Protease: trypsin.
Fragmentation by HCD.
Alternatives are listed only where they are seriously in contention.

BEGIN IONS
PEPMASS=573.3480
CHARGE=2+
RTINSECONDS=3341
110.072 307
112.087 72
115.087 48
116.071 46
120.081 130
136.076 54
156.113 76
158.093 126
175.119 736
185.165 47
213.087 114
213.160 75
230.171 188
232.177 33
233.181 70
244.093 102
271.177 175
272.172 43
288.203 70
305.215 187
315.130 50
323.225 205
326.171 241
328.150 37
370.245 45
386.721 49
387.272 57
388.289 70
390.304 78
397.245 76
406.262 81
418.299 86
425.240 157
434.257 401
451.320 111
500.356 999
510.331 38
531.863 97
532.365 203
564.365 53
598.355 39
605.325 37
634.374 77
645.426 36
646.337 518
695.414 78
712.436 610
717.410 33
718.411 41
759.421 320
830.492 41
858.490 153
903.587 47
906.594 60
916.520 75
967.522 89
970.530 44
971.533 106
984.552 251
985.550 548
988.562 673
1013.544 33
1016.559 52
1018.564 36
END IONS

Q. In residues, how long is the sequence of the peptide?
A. 7 residues in total.

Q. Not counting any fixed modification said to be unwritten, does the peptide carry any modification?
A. Yes, it carries a TMTpro tag on the N-terminus and deamidation on Q1.

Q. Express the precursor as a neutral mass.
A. 1144.681 Da, calculated as (m/z − 1.00728) × 2.

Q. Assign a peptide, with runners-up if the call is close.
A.
  [+304.2071]-Q[+0.9840]PDLVLR (99%)

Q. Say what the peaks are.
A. {"112.087": "Imm-R-NH3", "158.093": "y(1)-NH3", "175.119": "y(1)", "185.165": "int. LV-CO", "213.087": "int. PD", "213.160": "int. LV", "271.177": "y(2)-NH3", "288.203": "y(2)", "305.215": "tag ion", "326.171": "int. PDL", "370.245": "y(3)-NH3", "387.272": "y(3)", "406.262": "a(1)", "425.240": "int. PDLV", "434.257": "b(1)", "500.356": "y(4)", "598.355": "y(5)-NH3", "646.337": "b(3)", "695.414": "y(6)-NH3", "712.436": "y(6)", "759.421": "b(4)", "830.492": "a(5)", "858.490": "b(5)"}

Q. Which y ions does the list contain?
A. y1, y2, y3, y4 and y6.